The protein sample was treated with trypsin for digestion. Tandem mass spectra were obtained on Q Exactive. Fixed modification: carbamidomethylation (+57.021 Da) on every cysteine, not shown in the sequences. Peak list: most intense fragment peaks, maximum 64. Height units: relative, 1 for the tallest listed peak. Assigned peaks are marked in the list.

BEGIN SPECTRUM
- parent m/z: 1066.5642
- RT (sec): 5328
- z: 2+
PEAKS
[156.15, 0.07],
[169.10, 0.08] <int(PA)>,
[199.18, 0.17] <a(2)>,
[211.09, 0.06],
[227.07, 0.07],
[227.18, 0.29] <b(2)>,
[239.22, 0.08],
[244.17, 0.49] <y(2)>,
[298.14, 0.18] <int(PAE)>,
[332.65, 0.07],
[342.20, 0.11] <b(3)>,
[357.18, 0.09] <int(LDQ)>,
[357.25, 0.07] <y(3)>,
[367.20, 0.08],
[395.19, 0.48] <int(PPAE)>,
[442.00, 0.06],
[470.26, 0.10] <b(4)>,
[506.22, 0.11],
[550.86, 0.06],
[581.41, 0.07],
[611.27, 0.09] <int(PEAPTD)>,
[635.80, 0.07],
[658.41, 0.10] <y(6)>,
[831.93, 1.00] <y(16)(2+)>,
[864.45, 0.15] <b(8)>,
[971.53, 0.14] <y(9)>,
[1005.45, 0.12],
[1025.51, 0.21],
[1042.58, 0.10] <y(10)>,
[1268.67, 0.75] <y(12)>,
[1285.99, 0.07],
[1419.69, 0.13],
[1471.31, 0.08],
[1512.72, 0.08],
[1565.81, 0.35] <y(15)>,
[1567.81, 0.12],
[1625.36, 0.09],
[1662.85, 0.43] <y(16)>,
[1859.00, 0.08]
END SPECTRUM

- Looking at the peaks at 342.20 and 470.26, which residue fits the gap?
  Gap: 128.06 | Match: glutamine (Q) | Residue mass: 128.06

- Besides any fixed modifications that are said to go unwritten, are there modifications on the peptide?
  No, none.

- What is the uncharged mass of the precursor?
  Using (m/z − 1.00728) × 2, the mass is 2131.114 Da.

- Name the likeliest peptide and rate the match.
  {"LLDQPPAEPEAPTDVTTLPK": "99%"}

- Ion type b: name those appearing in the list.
  b2, b3, b4 and b8.

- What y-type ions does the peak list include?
  y2, y3, y6, y9, y10, y12, y15 and y16.

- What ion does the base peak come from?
  m/z 831.93 is labelled y(16)(2+), which refers to the last 16 residues (PPAEPEAPTDVTTLPK), charge 2+.